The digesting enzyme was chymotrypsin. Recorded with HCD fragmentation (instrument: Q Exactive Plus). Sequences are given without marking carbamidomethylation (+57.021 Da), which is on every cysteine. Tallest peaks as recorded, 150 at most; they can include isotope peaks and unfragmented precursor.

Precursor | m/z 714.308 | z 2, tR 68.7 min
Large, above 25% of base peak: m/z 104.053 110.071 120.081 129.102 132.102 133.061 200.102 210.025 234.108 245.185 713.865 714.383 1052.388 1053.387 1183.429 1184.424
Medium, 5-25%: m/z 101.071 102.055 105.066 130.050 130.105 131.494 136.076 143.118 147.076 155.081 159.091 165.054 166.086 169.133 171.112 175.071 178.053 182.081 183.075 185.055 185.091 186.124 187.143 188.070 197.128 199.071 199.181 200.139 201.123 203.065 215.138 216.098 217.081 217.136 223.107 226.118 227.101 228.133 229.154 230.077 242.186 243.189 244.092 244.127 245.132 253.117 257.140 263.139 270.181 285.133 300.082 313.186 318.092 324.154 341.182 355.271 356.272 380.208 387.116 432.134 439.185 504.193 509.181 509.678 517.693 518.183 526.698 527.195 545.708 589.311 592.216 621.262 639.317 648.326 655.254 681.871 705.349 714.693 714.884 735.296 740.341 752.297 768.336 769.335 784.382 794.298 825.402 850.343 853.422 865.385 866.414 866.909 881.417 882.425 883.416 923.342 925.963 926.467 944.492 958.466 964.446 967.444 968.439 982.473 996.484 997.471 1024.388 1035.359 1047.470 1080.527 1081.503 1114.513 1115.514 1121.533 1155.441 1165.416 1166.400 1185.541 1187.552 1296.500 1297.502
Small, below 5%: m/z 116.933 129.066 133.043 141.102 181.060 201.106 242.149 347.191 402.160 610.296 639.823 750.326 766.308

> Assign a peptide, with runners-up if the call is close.
DSDNPQHEEMLL (99%)

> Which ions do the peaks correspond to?
101.071 [imm Q]; 102.055 [imm E]; 104.053 [imm M]; 110.071 [imm H]; 132.102 [y1]; 175.071 [a2]; 185.055 [b2-H2O]; 203.065 [b2]; 245.185 [y2]; 300.082 [b3-H2O]; 318.092 [b3]; 432.134 [b4]; 517.693 [b9-H2O^2]; 518.183 [b9-NH3^2]; 526.698 [b9^2]; 592.216 [b10^2]; 621.262 [internal PQHEE]; 752.297 [internal PQHEEM]; 766.308 [a7]; 794.298 [b7]; 881.417 [y7-H2O]; 882.425 [y7-H2O iso1]; 923.342 [b8]; 996.484 [y8]; 1024.388 [a9]; 1035.359 [b9-NH3]; 1052.388 [b9]; 1053.387 [b9 iso1]; 1155.441 [a10]; 1165.416 [b10-H2O]; 1166.400 [b10-NH3]; 1183.429 [b10]; 1184.424 [b10 iso1]; 1296.500 [b11]; 1297.502 [b11 iso1]

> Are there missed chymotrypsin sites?
Count: 1. Location: after L11.

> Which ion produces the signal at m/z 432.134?
The annotation at m/z 432.134 is b4, which stands for the first 4 residues (DSDN), charge 1+.

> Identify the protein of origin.
ELMO domain-containing protein 1 (ELMOD1, Q8N336), residues 128 to 139.

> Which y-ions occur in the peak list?
y1, y2 and y8.